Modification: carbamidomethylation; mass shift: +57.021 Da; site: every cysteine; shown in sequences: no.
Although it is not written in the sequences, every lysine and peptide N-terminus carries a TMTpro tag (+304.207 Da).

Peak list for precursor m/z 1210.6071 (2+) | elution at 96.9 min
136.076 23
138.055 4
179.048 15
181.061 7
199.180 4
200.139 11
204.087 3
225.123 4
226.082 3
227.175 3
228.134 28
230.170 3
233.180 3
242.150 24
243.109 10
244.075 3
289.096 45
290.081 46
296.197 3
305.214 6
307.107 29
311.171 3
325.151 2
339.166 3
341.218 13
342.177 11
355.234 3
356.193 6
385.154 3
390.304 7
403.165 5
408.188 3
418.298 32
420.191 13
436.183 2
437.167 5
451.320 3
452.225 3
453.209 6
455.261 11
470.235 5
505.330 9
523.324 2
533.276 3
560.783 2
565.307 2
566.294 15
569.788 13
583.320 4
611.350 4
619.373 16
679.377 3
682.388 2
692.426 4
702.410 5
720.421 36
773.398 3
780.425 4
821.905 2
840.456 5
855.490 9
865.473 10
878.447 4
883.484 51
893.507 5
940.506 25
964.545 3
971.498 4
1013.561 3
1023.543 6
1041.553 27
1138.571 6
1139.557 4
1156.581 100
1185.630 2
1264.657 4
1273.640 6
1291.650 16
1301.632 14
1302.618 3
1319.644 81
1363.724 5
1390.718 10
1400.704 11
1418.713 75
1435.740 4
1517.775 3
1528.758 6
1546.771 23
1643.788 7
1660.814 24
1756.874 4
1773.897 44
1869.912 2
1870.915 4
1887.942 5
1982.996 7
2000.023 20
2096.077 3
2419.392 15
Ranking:
#1 ISNTYGTDYVQNLNLLQC	99%
Modifications: only the fixed ones | Error: -0.7 ppm | Intensity explained: 83% | Bond coverage: 17 of 17 | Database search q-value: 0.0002 | Taxon: Rattus norvegicus | Residues the ladder does not order: none
Interpreted peaks:
m/z 179.048: y_1
m/z 307.107: y_2
m/z 420.191: y_3
m/z 533.276: y_4
m/z 418.298: b_1
m/z 505.330: b_2
m/z 619.373: b_3
m/z 720.421: b_4
m/z 883.484: b_5
m/z 940.506: b_6
m/z 1041.553: b_7
m/z 1156.581: b_8
m/z 1319.644: b_9
m/z 1418.713: b_10
m/z 1546.771: b_11
m/z 1660.814: b_12
m/z 1773.897: b_13
m/z 1887.942: b_14
m/z 289.096: y_2-H2O
m/z 290.081: y_2-NH3
m/z 403.165: y_3-NH3
m/z 702.410: b_4-H2O
m/z 865.473: b_5-H2O
m/z 1023.543: b_7-H2O
m/z 1138.571: b_8-H2O
m/z 1139.557: b_8-NH3
m/z 1301.632: b_9-H2O
m/z 1302.618: b_9-NH3
m/z 1400.704: b_10-H2O
m/z 1528.758: b_11-H2O
m/z 1643.788: b_12-NH3
m/z 1756.874: b_13-NH3
m/z 1870.915: b_14-NH3
m/z 390.304: a_1
m/z 692.426: a_4
m/z 855.490: a_5
m/z 1013.561: a_7
m/z 1291.650: a_9
m/z 1390.718: a_10
m/z 199.180: LL-CO internal
m/z 200.139: VQ-CO internal
m/z 227.175: LL internal
m/z 228.134: VQ internal
m/z 242.150: LQ internal
m/z 243.109: QN internal
m/z 341.218: LNL internal
m/z 342.177: VQN internal
m/z 355.234: LLQ internal
m/z 356.193: QNL internal
m/z 436.183: NTYG internal
m/z 437.167: YGTD internal
m/z 455.261: VQNL internal
m/z 470.235: QNLN internal
m/z 136.076: immonium Y
m/z 305.214: tag ion

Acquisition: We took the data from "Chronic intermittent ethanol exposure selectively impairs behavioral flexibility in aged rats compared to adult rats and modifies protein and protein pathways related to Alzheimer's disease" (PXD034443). Source organism: Rattus norvegicus. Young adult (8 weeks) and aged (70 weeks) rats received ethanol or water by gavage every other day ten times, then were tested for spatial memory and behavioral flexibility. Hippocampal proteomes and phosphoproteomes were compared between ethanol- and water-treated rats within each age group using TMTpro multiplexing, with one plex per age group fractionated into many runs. The proteins underwent trypsin digestion. Acquisition instrument: Q Exactive HF.